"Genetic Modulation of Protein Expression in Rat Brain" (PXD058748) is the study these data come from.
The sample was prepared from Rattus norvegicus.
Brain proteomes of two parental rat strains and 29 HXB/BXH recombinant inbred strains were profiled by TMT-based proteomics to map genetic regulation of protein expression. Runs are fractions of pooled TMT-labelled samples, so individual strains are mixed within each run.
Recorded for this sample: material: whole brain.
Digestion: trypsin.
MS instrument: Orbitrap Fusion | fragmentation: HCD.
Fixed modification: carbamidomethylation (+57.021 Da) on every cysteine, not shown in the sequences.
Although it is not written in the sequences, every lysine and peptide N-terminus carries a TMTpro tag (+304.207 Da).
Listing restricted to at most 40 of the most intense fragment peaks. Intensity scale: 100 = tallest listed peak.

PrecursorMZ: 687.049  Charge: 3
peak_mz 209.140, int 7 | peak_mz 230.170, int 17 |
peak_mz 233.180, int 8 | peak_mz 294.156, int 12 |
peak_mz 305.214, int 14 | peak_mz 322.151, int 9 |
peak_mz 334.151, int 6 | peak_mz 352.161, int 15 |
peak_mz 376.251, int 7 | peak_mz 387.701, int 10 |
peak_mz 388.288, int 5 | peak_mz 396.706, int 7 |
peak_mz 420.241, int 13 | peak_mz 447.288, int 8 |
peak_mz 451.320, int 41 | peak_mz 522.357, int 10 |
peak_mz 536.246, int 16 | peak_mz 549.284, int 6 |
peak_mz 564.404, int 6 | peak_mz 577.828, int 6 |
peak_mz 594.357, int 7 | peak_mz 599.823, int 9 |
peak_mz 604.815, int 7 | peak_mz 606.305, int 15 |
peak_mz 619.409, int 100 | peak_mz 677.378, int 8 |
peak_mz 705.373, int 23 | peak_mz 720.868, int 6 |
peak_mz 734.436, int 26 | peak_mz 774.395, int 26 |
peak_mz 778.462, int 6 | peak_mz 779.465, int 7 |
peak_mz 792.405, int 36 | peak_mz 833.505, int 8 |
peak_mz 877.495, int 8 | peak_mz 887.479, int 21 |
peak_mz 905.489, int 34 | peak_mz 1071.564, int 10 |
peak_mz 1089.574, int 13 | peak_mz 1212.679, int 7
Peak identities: 451.32 = y1 | 522.36 = y2 | 619.41 = y3 | 734.44 = y4 | 833.51 = y5 | 577.83 = y8^2 | 420.24 = b1 | 549.28 = b2 | 606.31 = b3 | 705.37 = b4 | 792.41 = b5 | 905.49 = b6 | 1089.57 = b8 | 720.87 = b11^2 | 774.40 = b5-H2O | 887.48 = b6-H2O | 1071.56 = b8-H2O | 604.82 = b9-H2O^2 | 677.38 = a4 | 877.50 = a6 | 322.15 = int PSH | 352.16 = int HVD | 536.25 = int PSHVD | 305.21 = cleaved tag
Leading candidate: DEGVSLPSHVDPAK (99%)
Mods: only the fixed ones
Elemental formula: C78[13C]14H149N19[15N]4O29
Monoisotopic mass: 2058.1243 Da
Share of listed intensity explained: 78%
Cleavages seen: 12 of 13
From protein: Tight junction protein ZO-1 (Tjp1, A0A0G2K2P5)
Residues: 988-1001
Protein's organism: Rattus norvegicus
Neutral mass: 2058.125 Da